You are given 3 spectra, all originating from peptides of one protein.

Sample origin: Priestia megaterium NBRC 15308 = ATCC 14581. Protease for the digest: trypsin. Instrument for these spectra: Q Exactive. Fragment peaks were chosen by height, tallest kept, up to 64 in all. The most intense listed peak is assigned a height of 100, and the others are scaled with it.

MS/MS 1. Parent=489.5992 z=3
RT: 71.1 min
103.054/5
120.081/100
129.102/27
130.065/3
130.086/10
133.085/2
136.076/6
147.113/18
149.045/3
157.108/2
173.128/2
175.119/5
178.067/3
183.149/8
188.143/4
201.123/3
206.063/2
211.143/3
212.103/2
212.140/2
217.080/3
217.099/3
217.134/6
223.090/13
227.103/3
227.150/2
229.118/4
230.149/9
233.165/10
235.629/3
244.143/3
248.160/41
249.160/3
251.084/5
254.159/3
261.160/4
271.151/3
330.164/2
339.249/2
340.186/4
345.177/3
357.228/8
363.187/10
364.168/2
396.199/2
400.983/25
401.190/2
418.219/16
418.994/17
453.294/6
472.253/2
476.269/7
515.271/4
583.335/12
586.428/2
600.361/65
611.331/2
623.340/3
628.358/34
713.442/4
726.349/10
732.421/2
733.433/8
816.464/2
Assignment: FNRPIICFIDTK
Conf.: very high
Assignments:
- immonium F, 120.081
- y1-H2O, 129.102
- y1-NH3, 130.086
- y1, 147.113
- int PI-CO, 183.149
- int ID-CO, 201.123
- int PI, 211.143
- int DT, 217.080
- int IC, 217.099
- int CF-CO, 223.090
- int ID, 229.118
- y2-H2O, 230.149
- int FI-CO, 233.165
- y2, 248.160
- int CF, 251.084
- int RP, 254.159
- int FI, 261.160
- int NR, 271.151
- int IDT, 330.164
- y3-H2O, 345.177
- y3, 363.187
- int ICF, 364.168
- b3-NH3, 401.190
- b3, 418.219
- y4, 476.269
- b4, 515.271
- a5, 600.361
- b5-NH3, 611.331
- y5, 623.340
- b5, 628.358
- y6, 726.349

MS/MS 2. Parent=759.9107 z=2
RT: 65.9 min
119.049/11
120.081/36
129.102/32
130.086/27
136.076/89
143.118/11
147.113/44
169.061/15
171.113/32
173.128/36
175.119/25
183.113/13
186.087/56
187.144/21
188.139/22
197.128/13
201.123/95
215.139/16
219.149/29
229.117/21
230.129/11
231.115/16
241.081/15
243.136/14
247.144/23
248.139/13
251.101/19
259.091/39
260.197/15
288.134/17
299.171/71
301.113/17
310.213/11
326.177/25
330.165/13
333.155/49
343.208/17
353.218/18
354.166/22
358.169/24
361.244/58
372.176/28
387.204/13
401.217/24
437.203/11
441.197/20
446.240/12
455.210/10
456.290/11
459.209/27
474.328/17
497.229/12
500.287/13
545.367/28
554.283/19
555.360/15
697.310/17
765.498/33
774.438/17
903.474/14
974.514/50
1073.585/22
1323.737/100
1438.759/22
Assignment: IGQFVAENDAITIK
Conf.: very high
Assignments:
- immonium F, 120.081
- y1-H2O, 129.102
- y1-NH3, 130.086
- a2, 143.118
- y1, 147.113
- b2, 171.113
- y2, 260.197
- b3, 299.171
- int NDA, 301.113
- int GQF, 333.155
- y3, 361.244
- b4, 446.240
- y4, 474.328
- y5, 545.367
- y7, 774.438
- y8, 903.474
- y9, 974.514
- y10, 1073.585
Likely interfering peptide: DINKDTIDYQDNYDGSEREPIVLPAR, charge 4, m/z 759.87; its peaks: y1 175.119, b2 229.117, y3 343.208, y4 456.290, y5 555.360, y7 765.498, y12 1323.737, y13 1438.759

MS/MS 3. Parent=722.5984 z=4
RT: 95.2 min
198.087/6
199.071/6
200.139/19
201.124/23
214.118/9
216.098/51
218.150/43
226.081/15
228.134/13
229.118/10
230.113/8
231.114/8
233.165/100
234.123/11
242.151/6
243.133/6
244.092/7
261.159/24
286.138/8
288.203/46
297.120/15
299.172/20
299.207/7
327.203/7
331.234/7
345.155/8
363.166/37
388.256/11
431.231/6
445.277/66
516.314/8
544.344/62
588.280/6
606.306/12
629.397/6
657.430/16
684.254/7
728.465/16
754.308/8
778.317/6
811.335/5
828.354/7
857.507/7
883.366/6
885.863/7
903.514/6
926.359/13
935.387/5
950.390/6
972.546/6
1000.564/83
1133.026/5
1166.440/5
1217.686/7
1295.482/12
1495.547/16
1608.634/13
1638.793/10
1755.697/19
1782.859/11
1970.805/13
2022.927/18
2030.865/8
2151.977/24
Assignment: LFTNFLECHGDRFYGDDEAIVGGIAK
Conf.: very high
Assignments:
- int TN-H2O, 198.087
- y2-H2O, 200.139
- y2-NH3, 201.124
- int VGG, 214.118
- int TN, 216.098
- y2, 218.150
- int GGI, 228.134
- a2, 233.165
- int GIA, 242.151
- int LE, 243.133
- b2, 261.159
- int GGIA, 299.172
- int IVGG, 327.203
- y3, 331.234
- int FTN-H2O, 345.155
- int FTN, 363.166
- y4, 388.256
- y5, 445.277
- y6, 544.344
- y7, 657.430
- y8, 728.465
- y9, 857.507
- y21 2+, 1133.026
- y17, 1782.859
- y19, 2022.927
- b17, 2030.865
- y20, 2151.977

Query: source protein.
Acetyl-coenzyme A carboxylase carboxyl transferase subunit alpha (accA, A0A0B6ARL6).

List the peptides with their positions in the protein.
LFTNFLECHGDRFYGDDEAIVGGIAK (78-103), FNRPIICFIDTK (149-160), IGQFVAENDAITIK (312-325).

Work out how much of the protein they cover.
That is 52 of 325 residues, so 16%.